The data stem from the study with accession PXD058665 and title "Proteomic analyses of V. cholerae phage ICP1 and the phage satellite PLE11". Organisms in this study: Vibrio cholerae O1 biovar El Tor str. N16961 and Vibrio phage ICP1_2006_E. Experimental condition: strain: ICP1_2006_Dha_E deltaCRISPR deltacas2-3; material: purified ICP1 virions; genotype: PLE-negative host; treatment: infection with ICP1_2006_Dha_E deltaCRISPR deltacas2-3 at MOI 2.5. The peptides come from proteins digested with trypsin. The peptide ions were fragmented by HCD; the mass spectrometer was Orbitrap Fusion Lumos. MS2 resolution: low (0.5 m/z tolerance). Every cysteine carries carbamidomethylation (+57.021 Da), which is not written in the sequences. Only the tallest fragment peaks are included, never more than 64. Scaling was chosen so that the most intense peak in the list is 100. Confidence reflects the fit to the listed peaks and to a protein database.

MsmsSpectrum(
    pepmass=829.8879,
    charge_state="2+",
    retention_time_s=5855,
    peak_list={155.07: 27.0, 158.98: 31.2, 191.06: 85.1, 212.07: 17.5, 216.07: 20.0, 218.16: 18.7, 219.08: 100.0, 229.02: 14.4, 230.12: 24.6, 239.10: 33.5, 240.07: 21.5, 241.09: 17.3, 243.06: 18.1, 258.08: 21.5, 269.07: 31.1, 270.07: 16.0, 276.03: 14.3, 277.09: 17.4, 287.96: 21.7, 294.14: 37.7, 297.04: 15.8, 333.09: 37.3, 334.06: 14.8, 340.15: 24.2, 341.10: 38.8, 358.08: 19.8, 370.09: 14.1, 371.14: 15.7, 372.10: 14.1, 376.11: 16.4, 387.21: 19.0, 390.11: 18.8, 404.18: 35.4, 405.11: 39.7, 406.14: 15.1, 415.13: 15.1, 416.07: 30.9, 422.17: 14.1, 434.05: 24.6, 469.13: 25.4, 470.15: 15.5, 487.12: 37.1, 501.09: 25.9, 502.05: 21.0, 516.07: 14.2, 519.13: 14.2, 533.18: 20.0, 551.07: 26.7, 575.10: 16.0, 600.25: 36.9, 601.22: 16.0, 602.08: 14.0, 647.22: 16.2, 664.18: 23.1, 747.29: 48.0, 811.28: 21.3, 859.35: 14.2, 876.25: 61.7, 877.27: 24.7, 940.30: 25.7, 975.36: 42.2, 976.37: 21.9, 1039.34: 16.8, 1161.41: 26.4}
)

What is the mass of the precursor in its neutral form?
(m/z − 1.00728) × 2 = 1657.761 Da.

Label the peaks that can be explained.
158.98 (imm W), 191.06 (a2), 219.08 (b2), 276.03 (y2-H2O), 277.09 (y2-NH3), 294.14 (y2), 333.09 (b3), 404.18 (y3-H2O), 416.07 (b4-H2O), 422.17 (y3), 434.05 (b4), 533.18 (y4-H2O), 551.07 (y4), 647.22 (y5-NH3), 664.18 (y5), 811.28 (y6), 940.30 (y7), 1039.34 (y8)

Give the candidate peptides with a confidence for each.
M(ox)ANTWVEFLEQM(ox)K, 0.99